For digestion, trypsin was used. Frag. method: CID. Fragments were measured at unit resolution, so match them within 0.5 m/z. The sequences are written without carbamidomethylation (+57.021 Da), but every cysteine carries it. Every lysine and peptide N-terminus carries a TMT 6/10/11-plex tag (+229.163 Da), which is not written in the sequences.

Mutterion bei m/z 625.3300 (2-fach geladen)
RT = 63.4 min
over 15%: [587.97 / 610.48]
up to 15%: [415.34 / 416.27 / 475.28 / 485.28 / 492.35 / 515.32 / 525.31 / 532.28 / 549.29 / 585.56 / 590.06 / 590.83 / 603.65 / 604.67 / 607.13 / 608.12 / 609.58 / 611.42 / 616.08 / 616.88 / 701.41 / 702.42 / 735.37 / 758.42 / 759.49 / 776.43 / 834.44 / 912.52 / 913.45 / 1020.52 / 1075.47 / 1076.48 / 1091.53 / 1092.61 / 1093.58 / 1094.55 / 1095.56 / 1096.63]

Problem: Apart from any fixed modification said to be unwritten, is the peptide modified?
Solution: No, there is none to report.

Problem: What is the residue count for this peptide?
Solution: 9 residues in total.

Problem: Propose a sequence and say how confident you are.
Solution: GEVWGPGYR
Conf.: very strong, 99%
Also possible: -

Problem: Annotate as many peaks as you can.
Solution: 549.29 y5 | 735.37 y6 | 834.44 y7 | 416.27 b2 | 515.32 b3 | 701.41 b4 | 758.42 b5 | 912.52 b7 | 1075.47 b8 | 702.42 b4 M+1 | 759.49 b5 M+1 | 913.45 b7 M+1 | 1076.48 b8 M+1

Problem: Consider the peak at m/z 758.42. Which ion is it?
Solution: Ion: b5. m/z: 758.42. Corresponds to the first 5 residues (GEVWG), charge 1+.